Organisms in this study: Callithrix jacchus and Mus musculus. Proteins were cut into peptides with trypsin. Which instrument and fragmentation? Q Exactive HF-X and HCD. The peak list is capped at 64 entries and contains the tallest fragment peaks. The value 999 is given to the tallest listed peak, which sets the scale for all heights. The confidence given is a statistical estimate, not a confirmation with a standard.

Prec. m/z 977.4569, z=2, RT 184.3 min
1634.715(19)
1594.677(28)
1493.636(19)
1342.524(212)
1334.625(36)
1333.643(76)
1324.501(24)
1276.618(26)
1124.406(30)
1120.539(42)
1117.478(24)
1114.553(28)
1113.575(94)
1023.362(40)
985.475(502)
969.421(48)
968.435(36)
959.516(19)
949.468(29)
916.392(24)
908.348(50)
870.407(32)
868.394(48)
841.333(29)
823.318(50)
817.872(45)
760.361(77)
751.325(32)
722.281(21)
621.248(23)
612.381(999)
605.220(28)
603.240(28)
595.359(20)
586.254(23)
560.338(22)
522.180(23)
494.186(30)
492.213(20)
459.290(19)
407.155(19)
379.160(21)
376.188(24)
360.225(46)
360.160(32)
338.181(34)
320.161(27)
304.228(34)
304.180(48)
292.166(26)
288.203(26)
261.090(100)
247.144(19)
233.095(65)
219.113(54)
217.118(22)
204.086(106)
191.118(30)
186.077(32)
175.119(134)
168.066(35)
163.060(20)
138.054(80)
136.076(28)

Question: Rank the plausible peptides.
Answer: FATDGEGYKPC[+58.0055]DPQVIR
ID confidence: confident
Also possible: n/a

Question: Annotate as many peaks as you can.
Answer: [(136.08, "imm. Y"), (175.12, "y1+"), (191.12, "a2+"), (219.11, "b2+"), (288.20, "y2+"), (292.17, "a3+"), (320.16, "b3+"), (407.16, "int. GEGY"), (492.21, "b5+"), (595.36, "y5-NH3+"), (603.24, "b6-H2O+"), (612.38, "y5+"), (621.25, "b6+"), (760.36, "y13++"), (817.87, "y14++"), (823.32, "b8-H2O+"), (841.33, "b8+"), (868.39, "y15++"), (870.41, "y7-H2O+"), (968.44, "prec-H2O++"), (969.42, "b9+"), (985.48, "y8+"), (1113.58, "y9+"), (1276.62, "y10+"), (1324.50, "b12-H2O+"), (1333.64, "y11+"), (1342.52, "b12+"), (1634.72, "y14+")]

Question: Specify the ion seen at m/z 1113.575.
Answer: That peak, m/z 1113.575, is y9+: the last 9 residues (KPCDPQVIR), charge 1+.

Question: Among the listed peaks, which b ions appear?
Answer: b2, b3, b5, b6, b8, b9 and b12.

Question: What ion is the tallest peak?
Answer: Ion y5+ is the peak at m/z 612.381: the last 5 residues (PQVIR), charge 1+.